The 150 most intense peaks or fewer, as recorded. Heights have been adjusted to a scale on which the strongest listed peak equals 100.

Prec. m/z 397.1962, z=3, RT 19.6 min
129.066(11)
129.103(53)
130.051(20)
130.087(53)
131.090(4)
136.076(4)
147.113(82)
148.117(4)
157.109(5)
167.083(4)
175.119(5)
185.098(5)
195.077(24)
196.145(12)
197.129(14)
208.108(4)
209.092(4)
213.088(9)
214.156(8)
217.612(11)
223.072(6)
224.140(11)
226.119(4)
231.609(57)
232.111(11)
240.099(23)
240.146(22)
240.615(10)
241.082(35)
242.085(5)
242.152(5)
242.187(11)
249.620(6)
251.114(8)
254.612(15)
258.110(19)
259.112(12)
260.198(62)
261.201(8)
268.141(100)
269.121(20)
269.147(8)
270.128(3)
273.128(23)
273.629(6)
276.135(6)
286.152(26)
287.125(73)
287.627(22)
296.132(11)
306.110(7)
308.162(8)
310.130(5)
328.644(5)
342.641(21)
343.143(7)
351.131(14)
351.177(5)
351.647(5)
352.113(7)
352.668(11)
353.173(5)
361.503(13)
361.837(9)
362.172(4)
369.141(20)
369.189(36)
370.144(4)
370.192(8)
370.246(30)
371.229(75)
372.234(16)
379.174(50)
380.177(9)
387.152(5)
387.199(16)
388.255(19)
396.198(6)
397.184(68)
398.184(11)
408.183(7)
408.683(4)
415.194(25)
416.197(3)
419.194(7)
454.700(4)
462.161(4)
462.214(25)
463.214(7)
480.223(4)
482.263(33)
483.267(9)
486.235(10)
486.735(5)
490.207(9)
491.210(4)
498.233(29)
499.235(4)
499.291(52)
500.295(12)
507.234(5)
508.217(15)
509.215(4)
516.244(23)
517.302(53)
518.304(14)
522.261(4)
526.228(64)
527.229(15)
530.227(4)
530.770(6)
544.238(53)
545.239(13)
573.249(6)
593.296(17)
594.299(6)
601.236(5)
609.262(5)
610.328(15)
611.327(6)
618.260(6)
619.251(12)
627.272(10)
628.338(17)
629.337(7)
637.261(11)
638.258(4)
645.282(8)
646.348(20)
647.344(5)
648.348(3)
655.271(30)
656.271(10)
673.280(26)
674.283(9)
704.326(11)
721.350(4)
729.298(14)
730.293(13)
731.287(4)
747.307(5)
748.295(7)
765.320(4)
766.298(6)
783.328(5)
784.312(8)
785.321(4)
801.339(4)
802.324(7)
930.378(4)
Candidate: EREEEEQLK (confidence 99%)
Modifications: none; Chemical formula: C48H80N14O21; Theoretical neutral mass: 1188.5622 Da; Explained intensity: 49%; Bonds covered: 8 of 8; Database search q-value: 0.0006; Source protein: Gap junction alpha-3 protein (GJA3, Q9Y6H8); Position in protein: 108-116; Species: Homo sapiens; Observed mass: 1188.567 Da
Fragment ions: 129.10 is y1-H2O, 130.09 is y1-NH3, 131.09 is y1-NH3 M+1, 147.11 is y1, 148.12 is y1 M+1, 214.16 is int. QL-CO, 240.10 is int. EQ-H2O, 242.15 is int. QL, 242.19 is y2-H2O, 258.11 is int. EQ, 260.20 is y2, 261.20 is y2 M+1, 268.14 is b2-H2O, 269.15 is b2-H2O M+1, 286.15 is b2, 369.14 is int. EEQ-H2O, 370.14 is int. EEQ-H2O M+1, 370.25 is y3-H2O, 371.23 is y3-NH3, 372.23 is y3-NH3 M+1, 387.15 is int. EEQ, 387.20 is a3, 388.26 is y3, 415.19 is b3, 416.20 is b3 M+1, 499.29 is y4-H2O, 500.30 is y4-H2O M+1, 516.24 is a4, 517.30 is y4, 518.30 is y4 M+1, 522.26 is y8-NH3++, 526.23 is b4-H2O, 527.23 is b4-H2O M+1, 530.77 is y8++, 544.24 is b4, 545.24 is b4 M+1, 628.34 is y5-H2O, 629.34 is y5-H2O M+1, 645.28 is a5, 646.35 is y5, 655.27 is b5-H2O, 656.27 is b5-H2O M+1, 673.28 is b5, 674.28 is b5 M+1, 784.31 is b6-H2O, 785.32 is b6-H2O M+1, 802.32 is b6, 930.38 is b7

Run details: The sample material stems from Homo sapiens. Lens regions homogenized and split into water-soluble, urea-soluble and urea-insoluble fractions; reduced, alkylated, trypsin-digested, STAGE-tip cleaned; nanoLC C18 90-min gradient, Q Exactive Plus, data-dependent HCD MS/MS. Proteins were subjected to digestion with trypsin. Precursor fragmentation: HCD.